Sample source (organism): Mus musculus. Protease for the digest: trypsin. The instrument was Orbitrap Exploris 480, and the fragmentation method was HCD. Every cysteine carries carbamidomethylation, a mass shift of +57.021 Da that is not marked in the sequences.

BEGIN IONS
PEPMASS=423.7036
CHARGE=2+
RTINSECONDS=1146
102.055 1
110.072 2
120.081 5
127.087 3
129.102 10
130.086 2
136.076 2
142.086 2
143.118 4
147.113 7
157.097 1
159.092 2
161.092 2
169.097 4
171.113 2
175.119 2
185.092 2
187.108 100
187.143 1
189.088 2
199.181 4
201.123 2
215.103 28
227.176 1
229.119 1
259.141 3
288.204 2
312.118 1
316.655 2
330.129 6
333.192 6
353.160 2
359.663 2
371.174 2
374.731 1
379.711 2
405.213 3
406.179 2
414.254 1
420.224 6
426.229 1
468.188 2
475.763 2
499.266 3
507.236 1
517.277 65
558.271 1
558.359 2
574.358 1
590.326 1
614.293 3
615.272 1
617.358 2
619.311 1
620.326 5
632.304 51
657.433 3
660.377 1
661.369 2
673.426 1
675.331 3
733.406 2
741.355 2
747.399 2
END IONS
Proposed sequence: DVDPSWK
Assignment confidence: very high
PTMs: none | Theoretical neutral mass: 845.3919 Da | Mass error: +0.8 ppm | Explained intensity: 77% | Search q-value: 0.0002 | Source protein: Prospero homeobox protein 1 (Prox1, P48437) | Order not shown by the fragments: D1-V2
Marked peaks:
  187.108 a2
  517.277 y4
  632.304 y5
  215.103 b2
  129.102 y1-H2O
  147.113 y1
  333.192 y2
  330.129 b3
  420.224 y3
  499.266 y4-H2O
  614.293 y5-H2O
  259.141 y4(2+)
  316.655 y5(2+)
  130.086 y1-NH3
  371.174 internal PSW
  159.092 imm. W
  185.092 internal PS
  353.160 internal PSW-H2O
  312.118 b3-H2O
  157.097 internal PS-CO
  615.272 y5-NH3